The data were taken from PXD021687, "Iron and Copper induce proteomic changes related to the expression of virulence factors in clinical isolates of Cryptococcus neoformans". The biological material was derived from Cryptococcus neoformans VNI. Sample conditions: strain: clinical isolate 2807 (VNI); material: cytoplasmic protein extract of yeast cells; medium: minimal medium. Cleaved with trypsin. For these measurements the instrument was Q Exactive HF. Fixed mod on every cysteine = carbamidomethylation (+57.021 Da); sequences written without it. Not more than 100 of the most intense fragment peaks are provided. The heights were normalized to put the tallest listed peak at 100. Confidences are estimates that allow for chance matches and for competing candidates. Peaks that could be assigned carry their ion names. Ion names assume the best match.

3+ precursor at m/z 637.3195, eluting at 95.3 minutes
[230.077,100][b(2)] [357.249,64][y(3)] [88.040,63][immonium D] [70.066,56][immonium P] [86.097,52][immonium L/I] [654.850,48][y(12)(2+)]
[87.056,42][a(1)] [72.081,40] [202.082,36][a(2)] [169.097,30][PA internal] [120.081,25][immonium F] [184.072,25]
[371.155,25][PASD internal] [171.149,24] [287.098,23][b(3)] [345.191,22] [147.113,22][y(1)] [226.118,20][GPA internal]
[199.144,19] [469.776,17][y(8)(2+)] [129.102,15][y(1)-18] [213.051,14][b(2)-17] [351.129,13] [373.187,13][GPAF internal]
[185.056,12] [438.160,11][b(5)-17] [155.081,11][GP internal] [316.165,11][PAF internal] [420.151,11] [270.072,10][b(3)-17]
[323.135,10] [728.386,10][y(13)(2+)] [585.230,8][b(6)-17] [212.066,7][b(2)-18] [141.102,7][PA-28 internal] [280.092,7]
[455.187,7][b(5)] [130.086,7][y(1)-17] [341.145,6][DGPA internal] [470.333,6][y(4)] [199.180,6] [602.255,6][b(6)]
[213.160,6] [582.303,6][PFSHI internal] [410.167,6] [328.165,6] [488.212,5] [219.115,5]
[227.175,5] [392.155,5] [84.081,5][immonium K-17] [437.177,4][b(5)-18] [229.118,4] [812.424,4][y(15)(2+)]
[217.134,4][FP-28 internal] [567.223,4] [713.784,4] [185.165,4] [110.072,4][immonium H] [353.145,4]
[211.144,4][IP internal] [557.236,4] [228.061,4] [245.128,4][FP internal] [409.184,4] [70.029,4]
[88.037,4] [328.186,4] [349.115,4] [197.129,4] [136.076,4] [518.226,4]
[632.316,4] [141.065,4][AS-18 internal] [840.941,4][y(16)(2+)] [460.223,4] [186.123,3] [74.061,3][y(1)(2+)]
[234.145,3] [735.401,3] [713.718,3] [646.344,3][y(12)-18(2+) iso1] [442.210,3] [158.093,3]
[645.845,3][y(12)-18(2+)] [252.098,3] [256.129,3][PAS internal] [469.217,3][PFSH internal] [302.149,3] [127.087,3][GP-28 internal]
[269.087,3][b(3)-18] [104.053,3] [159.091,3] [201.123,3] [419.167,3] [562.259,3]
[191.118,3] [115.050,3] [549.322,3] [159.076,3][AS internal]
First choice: NDGPAFPASDPFSHIPLK
Conf.: 0.90
Alternative assignments: nothing close
Modified residues: none
Formula: C88H128N22O26
Monoisotopic mass: 1908.9370 Da
Mass error: -0.2 ppm
Explained intensity: 71%
Bond coverage: 8 of 17
Precursor neutral mass: 1908.937 Da